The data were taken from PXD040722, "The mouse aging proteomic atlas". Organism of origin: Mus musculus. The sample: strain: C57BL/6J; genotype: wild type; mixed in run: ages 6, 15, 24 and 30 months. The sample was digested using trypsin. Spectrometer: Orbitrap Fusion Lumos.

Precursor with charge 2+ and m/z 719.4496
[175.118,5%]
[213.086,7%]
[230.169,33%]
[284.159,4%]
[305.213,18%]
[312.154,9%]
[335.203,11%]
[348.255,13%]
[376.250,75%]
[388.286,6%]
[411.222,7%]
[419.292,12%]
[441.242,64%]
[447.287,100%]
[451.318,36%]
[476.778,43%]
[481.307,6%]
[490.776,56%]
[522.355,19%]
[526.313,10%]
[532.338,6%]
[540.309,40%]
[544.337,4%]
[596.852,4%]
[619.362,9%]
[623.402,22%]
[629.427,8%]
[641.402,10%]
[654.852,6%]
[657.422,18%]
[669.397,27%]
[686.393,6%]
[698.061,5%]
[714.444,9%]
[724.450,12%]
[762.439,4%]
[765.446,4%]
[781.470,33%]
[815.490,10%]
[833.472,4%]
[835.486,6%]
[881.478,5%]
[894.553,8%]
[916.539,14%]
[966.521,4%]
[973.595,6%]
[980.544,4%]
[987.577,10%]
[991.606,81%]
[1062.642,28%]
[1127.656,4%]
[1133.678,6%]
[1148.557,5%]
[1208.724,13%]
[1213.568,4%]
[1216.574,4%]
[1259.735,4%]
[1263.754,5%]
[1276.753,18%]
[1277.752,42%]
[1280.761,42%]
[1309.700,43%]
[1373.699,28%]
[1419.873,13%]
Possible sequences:
  (tmtpro)-AAPLGTTAK(tmtpro), confident
PTMs: a TMTpro tag on the N-terminus and a TMTpro tag on K9
Calculated mass: 1436.8848 Da
Precursor error: -0.1 ppm
Residues the ladder does not order: none
Identified fragments:
305.21  whole tag
348.26  a1+
376.25  b1+
419.29  a2+
447.29  b2+
451.32  y1+
522.36  y2+
544.34  b3+
623.40  y3+
629.43  a4+
657.42  b4+
714.44  b5+
724.45  y4+
781.47  y5+
815.49  b6+
894.55  y6+
916.54  b7+
973.60  y7-H2O+
987.58  b8+
991.61  y7+
1062.64  y8+